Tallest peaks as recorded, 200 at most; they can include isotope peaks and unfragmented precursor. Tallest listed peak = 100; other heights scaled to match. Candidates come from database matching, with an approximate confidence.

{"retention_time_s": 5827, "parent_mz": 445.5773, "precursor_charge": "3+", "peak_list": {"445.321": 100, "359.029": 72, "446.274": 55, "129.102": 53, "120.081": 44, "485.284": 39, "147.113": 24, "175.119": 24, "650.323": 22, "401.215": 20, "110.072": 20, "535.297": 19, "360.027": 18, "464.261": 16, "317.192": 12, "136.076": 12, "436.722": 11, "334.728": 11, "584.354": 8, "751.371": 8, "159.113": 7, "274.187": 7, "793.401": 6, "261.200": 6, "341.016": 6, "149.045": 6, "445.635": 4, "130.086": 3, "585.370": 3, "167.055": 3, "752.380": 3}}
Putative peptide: RLSQVTDAFAAR, probability 99%
PTMs: none; Formula: C57H95N19O18; Mass error: -0.1 ppm; Bonds covered: 7 of 11; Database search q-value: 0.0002; From protein: Chaperone protein HscA homolog (hscA, Q88PK4); Taxon: Pseudomonas putida; Observed mass: 1333.710 Da
Annotation: 120.08: Imm-F | 485.28: b4 | 175.12: y1 | 650.32: y6 | 535.30: y5 | 464.26: y4 | 317.19: y3 | 584.35: b5 | 751.37: y7 | 752.38: y7 iso1

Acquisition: The sample material stems from Pseudomonas putida KT2440. The sample: strain: PaW85 (KT2440 isogenic); material: whole cells; genotype: wild type; medium: M9 glucose + casamino acids; time: mid-log phase. The peptides come from proteins digested with trypsin. What were the spectra measured on? LTQ Orbitrap XL.